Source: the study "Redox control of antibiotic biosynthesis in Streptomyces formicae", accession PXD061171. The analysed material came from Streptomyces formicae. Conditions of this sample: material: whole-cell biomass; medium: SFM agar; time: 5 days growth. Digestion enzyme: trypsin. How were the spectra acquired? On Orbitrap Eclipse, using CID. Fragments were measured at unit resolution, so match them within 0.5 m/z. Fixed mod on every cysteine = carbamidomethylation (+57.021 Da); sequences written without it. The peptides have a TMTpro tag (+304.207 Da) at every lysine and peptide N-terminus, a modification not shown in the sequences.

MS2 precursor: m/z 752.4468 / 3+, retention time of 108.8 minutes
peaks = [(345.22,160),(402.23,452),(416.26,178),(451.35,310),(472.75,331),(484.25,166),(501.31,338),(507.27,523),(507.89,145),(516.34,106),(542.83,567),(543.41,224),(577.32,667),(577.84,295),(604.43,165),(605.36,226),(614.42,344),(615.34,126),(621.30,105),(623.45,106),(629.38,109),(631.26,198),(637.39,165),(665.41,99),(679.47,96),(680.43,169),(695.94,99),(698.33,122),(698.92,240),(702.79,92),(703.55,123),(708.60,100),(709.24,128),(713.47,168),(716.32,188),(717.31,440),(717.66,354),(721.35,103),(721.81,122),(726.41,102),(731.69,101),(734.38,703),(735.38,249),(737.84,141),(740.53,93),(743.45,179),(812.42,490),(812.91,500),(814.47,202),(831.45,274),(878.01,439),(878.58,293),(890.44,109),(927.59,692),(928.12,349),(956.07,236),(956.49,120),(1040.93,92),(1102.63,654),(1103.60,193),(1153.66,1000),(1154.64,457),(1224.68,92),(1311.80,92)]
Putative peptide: AN(+0.98)LLNLSAPELTVLVGGLR, 90% / ANLLN(+0.98)LSAPELTVLVGGLR, 5%
Positional isomers that this scan does not fully resolve.
Molecular formula: C95[13C]7H176N24[15N]2O30 | Theoretical neutral mass: 2254.3221 Da | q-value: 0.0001 | Species: Streptomyces formicae | Observed mass: 2254.319 Da
Annotated peaks for the leading candidate: y3 = 345.22, y4 = 402.23, y5 = 501.31, y6 = 614.42, y7 = 713.47, y8 = 814.47, y11 = 1153.66, y11^2 = 577.32, y12 = 1224.68, y13 = 1311.80, b3 = 604.43, b4 = 717.31, b5 = 831.45, b8 = 1102.63, b11^2 = 721.35, b14^2 = 878.01, b16^2 = 956.07, y5-NH3 = 484.25, b13-H2O^2 = 812.42, y9 or b15^2 = 927.59, y6+i = 615.34, b8+i = 1103.60, y11+i = 1154.64